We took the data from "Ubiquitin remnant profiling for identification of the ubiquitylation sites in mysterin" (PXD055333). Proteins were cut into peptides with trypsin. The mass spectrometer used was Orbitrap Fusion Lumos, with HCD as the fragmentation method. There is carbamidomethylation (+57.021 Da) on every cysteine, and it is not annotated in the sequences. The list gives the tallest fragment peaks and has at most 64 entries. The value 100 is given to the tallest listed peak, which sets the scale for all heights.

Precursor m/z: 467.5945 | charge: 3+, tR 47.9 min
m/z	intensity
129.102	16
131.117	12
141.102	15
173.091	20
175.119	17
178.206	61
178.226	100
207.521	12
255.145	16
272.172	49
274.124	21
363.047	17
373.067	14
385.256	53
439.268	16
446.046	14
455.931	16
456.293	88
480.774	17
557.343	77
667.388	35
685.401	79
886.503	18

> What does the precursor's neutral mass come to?
It is 1399.762 Da, since (m/z − 1.00728) × 3 gives that value.

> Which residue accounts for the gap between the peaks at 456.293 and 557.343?
It works out to 101.050, which fits threonine (T) (residue mass 101.048).

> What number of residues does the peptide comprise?
Residue count: 12.

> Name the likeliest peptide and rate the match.
LCK(gg)TVGATALPR, probability 0.99

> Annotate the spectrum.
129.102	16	?
131.117	12	?
141.102	15	?
173.091	20	internal AT
175.119	17	y1
178.206	61	?
178.226	100	?
207.521	12	?
255.145	16	y2-NH3
272.172	49	y2
274.124	21	b2
363.047	17	?
373.067	14	?
385.256	53	y3
439.268	16	y4-NH3
446.046	14	?
455.931	16	?
456.293	88	y4
480.774	17	?
557.343	77	y5
667.388	35	y7-H2O
685.401	79	y7
886.503	18	?

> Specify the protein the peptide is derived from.
T-complex protein 1 subunit theta (CCT8, P50990), residues 324 to 335.